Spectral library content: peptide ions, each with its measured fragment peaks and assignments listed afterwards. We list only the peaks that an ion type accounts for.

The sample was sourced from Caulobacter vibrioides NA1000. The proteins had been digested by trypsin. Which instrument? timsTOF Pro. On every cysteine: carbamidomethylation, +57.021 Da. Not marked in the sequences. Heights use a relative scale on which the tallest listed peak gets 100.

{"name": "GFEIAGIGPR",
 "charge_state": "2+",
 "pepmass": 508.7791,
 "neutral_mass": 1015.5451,
 "ms2": {"570.335": [100, "y6"], "499.297": [69, "y5"], "683.419": [67, "y7"], "812.461": [44, "y8"], "334.141": [22, "b3"], "329.192": [22, "y3"], "312.165": [17, "y3-NH3"], "442.276": [5, "y4"], "242.148": [3, "internal IAG"], "371.191": [3, "internal EIAG"], "447.221": [2, "b4"], "325.184": [2, "internal GIGP"]}}
Certainty: confident